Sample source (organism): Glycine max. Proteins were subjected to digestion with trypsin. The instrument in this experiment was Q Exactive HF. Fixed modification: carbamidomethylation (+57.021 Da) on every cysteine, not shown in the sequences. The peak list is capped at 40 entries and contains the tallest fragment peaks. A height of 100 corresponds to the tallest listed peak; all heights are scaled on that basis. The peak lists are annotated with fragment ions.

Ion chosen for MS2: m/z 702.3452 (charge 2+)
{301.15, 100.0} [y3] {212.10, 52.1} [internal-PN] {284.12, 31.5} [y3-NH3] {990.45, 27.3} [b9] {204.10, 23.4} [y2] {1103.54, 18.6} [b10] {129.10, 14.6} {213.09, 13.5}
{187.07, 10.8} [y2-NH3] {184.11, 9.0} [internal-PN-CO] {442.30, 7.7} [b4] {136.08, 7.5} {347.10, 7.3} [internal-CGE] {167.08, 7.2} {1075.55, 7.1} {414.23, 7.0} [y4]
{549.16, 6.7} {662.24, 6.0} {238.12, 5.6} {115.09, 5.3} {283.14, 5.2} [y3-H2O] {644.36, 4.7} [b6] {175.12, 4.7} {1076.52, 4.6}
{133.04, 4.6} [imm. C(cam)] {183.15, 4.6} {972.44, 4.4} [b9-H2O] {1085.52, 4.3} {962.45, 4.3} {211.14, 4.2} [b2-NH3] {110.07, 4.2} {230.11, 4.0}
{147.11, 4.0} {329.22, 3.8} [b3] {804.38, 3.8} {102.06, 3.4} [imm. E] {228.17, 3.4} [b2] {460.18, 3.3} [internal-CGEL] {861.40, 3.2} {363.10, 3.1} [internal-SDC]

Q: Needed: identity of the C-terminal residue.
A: Alanine (A)

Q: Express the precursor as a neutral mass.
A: It is 1402.676 Da, since (m/z − 1.00728) × 2 gives that value.

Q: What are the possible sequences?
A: KVTISDCGELPNA
Match confidence: high

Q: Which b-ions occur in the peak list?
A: b2, b3, b4, b6, b9 and b10.

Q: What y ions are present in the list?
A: y2, y3 and y4.

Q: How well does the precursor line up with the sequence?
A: Against the calculated m/z of 702.3454, the error is -0.3 ppm.

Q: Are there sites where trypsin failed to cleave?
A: Number missed: 1, directly after K1.